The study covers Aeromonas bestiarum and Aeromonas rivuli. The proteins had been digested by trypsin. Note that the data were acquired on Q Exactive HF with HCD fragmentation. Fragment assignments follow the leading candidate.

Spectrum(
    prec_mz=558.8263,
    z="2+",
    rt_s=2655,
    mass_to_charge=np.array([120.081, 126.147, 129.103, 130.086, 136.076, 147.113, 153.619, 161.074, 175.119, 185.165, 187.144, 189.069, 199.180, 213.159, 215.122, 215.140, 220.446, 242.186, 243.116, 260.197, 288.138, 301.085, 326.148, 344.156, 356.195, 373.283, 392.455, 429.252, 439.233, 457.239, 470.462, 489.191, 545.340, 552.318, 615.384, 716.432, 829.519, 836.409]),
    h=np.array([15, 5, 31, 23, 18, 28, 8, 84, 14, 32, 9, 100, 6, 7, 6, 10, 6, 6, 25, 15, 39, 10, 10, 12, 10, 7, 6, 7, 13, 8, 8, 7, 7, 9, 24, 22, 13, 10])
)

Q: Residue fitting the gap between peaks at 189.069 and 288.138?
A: The gap amounts to 99.069; the matching residue is valine (V) at residue mass 99.068.

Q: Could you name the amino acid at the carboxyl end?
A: K, that is, lysine.

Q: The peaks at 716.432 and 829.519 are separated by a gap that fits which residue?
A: The gap amounts to 113.087; the matching residue is leucine or isoleucine (L/I) at residue mass 113.084.

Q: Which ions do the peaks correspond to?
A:
147.113  y(1)
260.197  y(2)
373.283  y(3)
615.384  y(7)
716.432  y(8)
829.519  y(9)
189.069  b(2)
288.138  b(3)
129.103  y(1)-H2O
130.086  y(1)-NH3
242.186  y(2)-H2O
161.074  a(2)
185.165  int VL-CO
187.144  int LT-CO
213.159  int VL
215.140  int LT

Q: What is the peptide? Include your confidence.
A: GMVLTGGGALLK - 0.99